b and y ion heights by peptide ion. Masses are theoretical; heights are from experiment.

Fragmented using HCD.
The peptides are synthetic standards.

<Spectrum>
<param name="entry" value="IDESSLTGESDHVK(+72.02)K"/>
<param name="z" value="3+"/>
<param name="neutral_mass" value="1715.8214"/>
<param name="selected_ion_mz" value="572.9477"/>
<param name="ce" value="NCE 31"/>
<m_z>147.11 229.12 292.18 347.23 349.70 358.16 393.21 445.19 446.30 457.73 486.24 532.22 536.77 583.36 593.31 636.83 680.34 698.38 744.86 746.36 785.42 785.87 802.38 803.38 914.46 971.48 1072.53 1185.61 1272.64 1359.68</m_z>
<I>415 999 41 364 13 169 49 70 126 50 230 61 272 242 255 176 265 96 181 35 260 13 374 159 114 598 677 129 30 27</I>
<annotation>"y1" "b2" "y4 2+" "y2" "y5 2+" "b3" "y6 2+" "b4" "y3" "y7 2+" "y8 2+" "b5" "y9 2+" "y4" "y10 2+" "y11 2+" "y12 2+" "y5" "y13 2+" "b7" "y6" "b14 2+" "y14 2+" "b8" "y7" "y8" "y9" "y10" "y11" "y12"</annotation>
</Spectrum>

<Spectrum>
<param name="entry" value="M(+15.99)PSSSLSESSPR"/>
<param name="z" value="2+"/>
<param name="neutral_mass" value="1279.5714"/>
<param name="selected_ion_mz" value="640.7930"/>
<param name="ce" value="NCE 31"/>
<m_z>175.12 245.10 272.17 332.13 359.20 419.16 446.24 506.19 567.28 575.28 662.31 706.31 775.39 835.35 862.43 922.38 949.46 1009.41 1036.49 1133.54</m_z>
<I>501 907 353 157 167 107 408 42 106 163 656 6 526 118 563 17 999 44 729 141</I>
<annotation>"y1" "b2" "y2" "b3" "y3" "b4" "y4" "b5" "y11 2+" "y5" "y6" "b7" "y7" "b8" "y8" "b9" "y9" "b10" "y10" "y11"</annotation>
</Spectrum>

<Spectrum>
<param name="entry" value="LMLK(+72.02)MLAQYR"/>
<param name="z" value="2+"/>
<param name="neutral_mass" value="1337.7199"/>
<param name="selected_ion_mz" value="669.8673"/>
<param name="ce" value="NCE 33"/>
<m_z>175.12 245.13 338.18 358.22 466.24 491.26 537.28 547.80 558.33 582.81 650.36 781.40 981.52 1094.60 1225.64</m_z>
<I>357 362 112 87 98 79 330 38 57 37 422 999 572 665 95</I>
<annotation>"y1" "b2" "y2" "b3" "y3" "y7 2+" "y4" "y8 2+" "b4" "b9 2+" "y5" "y6" "y7" "y8" "y9"</annotation>
</Spectrum>

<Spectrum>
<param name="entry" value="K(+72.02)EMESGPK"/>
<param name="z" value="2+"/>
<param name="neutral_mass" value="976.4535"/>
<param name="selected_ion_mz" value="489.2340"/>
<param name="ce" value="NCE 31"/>
<m_z>147.11 244.17 259.13 301.19 324.65 330.17 388.22 461.21 517.26 590.25 648.30 677.28 734.30 777.34 831.36</m_z>
<I>271 178 35 97 2 410 267 106 199 14 999 6 11 583 2</I>
<annotation>"y1" "y2" "y5 2+" "y3" "y6 2+" "b2" "y4" "b3" "y5" "b4" "y6" "b5" "b6" "y7" "b7"</annotation>
</Spectrum>

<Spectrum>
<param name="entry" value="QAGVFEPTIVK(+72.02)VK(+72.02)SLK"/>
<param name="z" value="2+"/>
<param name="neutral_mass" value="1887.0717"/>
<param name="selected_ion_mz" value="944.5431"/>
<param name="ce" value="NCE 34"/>
<m_z>147.11 200.10 257.12 260.20 347.23 356.19 503.26 547.34 628.89 646.41 846.53 1058.68 1159.73 1256.78 1385.82 1532.89</m_z>
<I>270 323 383 67 114 175 51 331 71 322 262 113 55 999 193 288</I>
<annotation>"y1" "b2" "b3" "y2" "y3" "b4" "b5" "y4" "y10 2+" "y5" "y6" "y8" "y9" "y10" "y11" "y12"</annotation>
</Spectrum>

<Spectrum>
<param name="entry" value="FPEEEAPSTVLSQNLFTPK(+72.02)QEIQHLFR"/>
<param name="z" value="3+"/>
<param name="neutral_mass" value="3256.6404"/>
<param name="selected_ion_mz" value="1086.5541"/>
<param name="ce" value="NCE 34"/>
<m_z>175.12 218.14 245.13 322.19 374.17 435.27 503.21 572.33 632.26 635.85 684.38 700.39 703.29 734.90 813.47 887.38 942.52 988.43 1070.57 1087.49 1200.58 1270.69 1278.18 1287.61 1367.74 1415.67 1468.79 1529.71 1615.86 1728.94 1842.99 1971.04</m_z>
<I>122 14 99 106 72 115 71 169 89 21 180 145 223 32 158 26 156 107 202 889 67 109 19 19 999 19 318 16 229 60 50 10</I>
<annotation>"y1" "y3 2+" "b2" "y2" "b3" "y3" "b4" "y4" "b5" "y9 2+" "y10 2+" "y5" "b6" "y11 2+" "y6" "b8" "y7" "b9" "y8" "b10" "b11" "y9" "y21 2+" "b12" "y10" "b13" "y11" "b14" "y12" "y13" "y14" "y15"</annotation>
</Spectrum>

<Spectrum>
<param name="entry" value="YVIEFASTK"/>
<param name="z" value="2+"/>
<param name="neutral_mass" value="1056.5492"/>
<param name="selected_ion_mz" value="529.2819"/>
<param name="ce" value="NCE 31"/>
<m_z>147.11 248.16 263.14 277.15 335.19 376.22 398.22 406.23 553.30 682.34 723.37 795.42 810.40 894.49</m_z>
<I>551 349 517 113 138 160 505 148 326 481 4 999 44 173</I>
<annotation>"y1" "y2" "b2" "y5 2+" "y3" "b3" "y7 2+" "y4" "y5" "y6" "b6" "y7" "b7" "y8"</annotation>
</Spectrum>

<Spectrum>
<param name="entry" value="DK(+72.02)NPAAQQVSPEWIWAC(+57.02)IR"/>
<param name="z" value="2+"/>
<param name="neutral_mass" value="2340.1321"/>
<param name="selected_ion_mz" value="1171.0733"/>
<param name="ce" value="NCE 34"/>
<m_z>175.12 288.20 316.15 430.19 527.25 598.28 669.32 925.44 1024.51 1743.86</m_z>
<I>875 241 750 999 139 202 232 134 127 161</I>
<annotation>"y1" "y2" "b2" "b3" "b4" "b5" "b6" "b8" "b9" "y14"</annotation>
</Spectrum>

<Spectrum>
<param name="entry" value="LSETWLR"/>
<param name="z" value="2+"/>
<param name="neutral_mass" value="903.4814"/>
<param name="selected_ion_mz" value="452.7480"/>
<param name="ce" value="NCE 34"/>
<m_z>175.12 201.12 288.20 330.17 474.28 575.33 704.37 791.40</m_z>
<I>400 152 117 14 140 415 550 999</I>
<annotation>"y1" "b2" "y2" "b3" "y3" "y4" "y5" "y6"</annotation>
</Spectrum>

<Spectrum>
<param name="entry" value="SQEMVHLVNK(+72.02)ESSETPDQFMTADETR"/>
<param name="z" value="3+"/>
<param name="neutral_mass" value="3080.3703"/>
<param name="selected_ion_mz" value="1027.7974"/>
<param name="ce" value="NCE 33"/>
<m_z>175.12 216.10 276.17 345.14 405.21 520.24 575.25 591.27 619.81 655.79 692.32 706.31 712.31 823.36 825.39 924.46 970.43 1038.50 1098.49 1213.52 1238.62 1310.57 1367.66 1411.62 1454.69 1540.66 1627.69</m_z>
<I>570 111 174 114 165 121 37 177 109 121 335 50 93 352 224 278 270 126 221 153 118 999 156 159 61 72 40</I>
<annotation>"y1" "b2" "y2" "b3" "y3" "y4" "b5" "y5" "b10 2+" "y11 2+" "y6" "y12 2+" "b6" "y7" "b7" "b8" "y8" "b9" "y9" "y10" "b10" "y11" "b11" "y12" "b12" "y13" "y14"</annotation>
</Spectrum>

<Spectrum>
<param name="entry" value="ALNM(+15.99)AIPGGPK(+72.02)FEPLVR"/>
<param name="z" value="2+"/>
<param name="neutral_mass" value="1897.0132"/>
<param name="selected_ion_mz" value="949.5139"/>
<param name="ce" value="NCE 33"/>
<m_z>175.12 185.13 274.19 299.17 446.21 484.32 517.24 613.37 630.33 634.85 691.40 760.44 1057.60 1114.63 1171.65 1268.70 1381.78 1452.82</m_z>
<I>67 24 8 49 94 107 120 16 21 35 9 14 18 28 38 999 38 29</I>
<annotation>"y1" "b2" "y2" "b3" "b4" "y4" "b5" "y5" "b6" "y11 2+" "y12 2+" "y6" "y8" "y9" "y10" "y11" "y12" "y13"</annotation>
</Spectrum>

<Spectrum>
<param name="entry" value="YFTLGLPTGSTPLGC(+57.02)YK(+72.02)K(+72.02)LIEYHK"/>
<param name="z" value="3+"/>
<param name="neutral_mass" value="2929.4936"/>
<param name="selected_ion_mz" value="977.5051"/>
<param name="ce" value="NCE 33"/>
<m_z>147.11 311.14 412.19 447.24 576.28 689.36 802.45 1002.56</m_z>
<I>899 825 640 715 999 723 422 525</I>
<annotation>"y1" "b2" "b3" "y3" "y4" "y5" "y6" "y7"</annotation>
</Spectrum>

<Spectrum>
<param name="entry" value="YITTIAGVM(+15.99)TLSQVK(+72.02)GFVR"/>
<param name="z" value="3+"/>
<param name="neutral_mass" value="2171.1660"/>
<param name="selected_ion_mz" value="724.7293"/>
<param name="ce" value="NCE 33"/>
<m_z>175.12 277.15 478.28 678.39 777.46 876.47 905.52 992.55 1105.64 1206.68</m_z>
<I>705 442 469 417 339 203 278 999 178 226</I>
<annotation>"y1" "b2" "y4" "y5" "y6" "b16 2+" "y7" "y8" "y9" "y10"</annotation>
</Spectrum>

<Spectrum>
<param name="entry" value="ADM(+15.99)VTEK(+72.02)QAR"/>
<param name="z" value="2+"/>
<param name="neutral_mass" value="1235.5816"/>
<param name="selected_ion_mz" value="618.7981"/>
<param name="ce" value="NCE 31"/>
<m_z>175.12 187.07 246.16 334.11 374.21 402.71 433.18 496.22 525.77 534.22 574.33 583.28 663.27 703.37 804.42 863.38 903.49 991.44 1050.52 1062.48</m_z>
<I>781 79 162 487 203 8 56 13 13 120 371 182 14 254 999 30 351 4 31 8</I>
<annotation>"y1" "b2" "y2" "b3" "y3" "y6 2+" "b4" "b8 2+" "y8 2+" "b5" "y4" "y9 2+" "b6" "y5" "y6" "b7" "y7" "b8" "y8" "b9"</annotation>
</Spectrum>